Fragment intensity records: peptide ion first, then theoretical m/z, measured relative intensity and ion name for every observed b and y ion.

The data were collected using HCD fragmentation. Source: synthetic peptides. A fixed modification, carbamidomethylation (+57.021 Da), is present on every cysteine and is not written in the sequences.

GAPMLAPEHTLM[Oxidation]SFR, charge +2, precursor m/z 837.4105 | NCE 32
<175.119, 15> = y1
<226.119, 13> = b3
<357.159, 17> = b4
<454.226, 15> = y7++
<470.243, 16> = b5
<541.280, 10> = b6
<567.274, 16> = y9++
<602.793, 17> = y10++
<773.381, 35> = y13++
<1133.541, 100> = y9
<1204.578, 45> = y10
<1317.662, 11> = y11

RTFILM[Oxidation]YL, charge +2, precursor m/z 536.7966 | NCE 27
<132.102, 12> = y1
<258.156, 1> = b2
<295.165, 49> = y2
<316.200, 11> = b5++
<389.718, 42> = b6++
<405.224, 4> = b3
<442.201, 11> = y3
<471.249, 2> = b7++
<518.309, 27> = b4
<555.285, 3> = y4
<631.393, 61> = b5
<778.428, 100> = b6
<941.491, 30> = b7

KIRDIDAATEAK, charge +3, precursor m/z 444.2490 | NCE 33
<147.113, 90> = y1
<218.150, 100> = y2
<224.624, 4> = y4++
<257.161, 15> = b4++
<313.703, 6> = b5++
<347.193, 22> = y3
<371.216, 20> = b6++
<398.287, 4> = b3
<406.735, 21> = b7++
<442.253, 23> = b8++
<448.240, 69> = y4
<492.777, 9> = b9++
<513.314, 28> = b4
<519.277, 55> = y5
<545.280, 15> = y10++
<557.299, 5> = b10++
<590.314, 37> = y6
<592.817, 11> = b11++
<601.822, 53> = y11++
<626.398, 9> = b5
<705.341, 22> = y7
<741.425, 34> = b6
<812.462, 26> = b7
<883.500, 21> = b8
<984.547, 5> = b9

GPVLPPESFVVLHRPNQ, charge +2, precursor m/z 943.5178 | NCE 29
<147.076, 1> = y1
<155.081, 5> = b2
<254.150, 23> = b3
<358.172, 3> = y3
<367.234, 8> = b4
<464.287, 3> = b5
<514.273, 3> = y4
<561.340, 1> = b6
<651.332, 4> = y5
<663.352, 1> = y11++
<690.382, 1> = b7
<711.878, 5> = y12++
<760.404, 100> = y13++
<764.416, 4> = y6
<777.414, 1> = b8
<816.946, 8> = y14++
<863.485, 3> = y7
<870.483, 1> = b16++
<915.007, 1> = y16++
<962.553, 2> = y8
<1023.551, 1> = b10
<1109.621, 2> = y9
<1122.619, 1> = b11
<1196.653, 3> = y10
<1235.703, 1> = b12
<1325.696, 1> = y11
<1372.762, 1> = b13
<1422.749, 9> = y12
<1519.802, 39> = y13
<1528.863, 1> = b14
<1632.886, 1> = y14
<1731.954, 1> = y15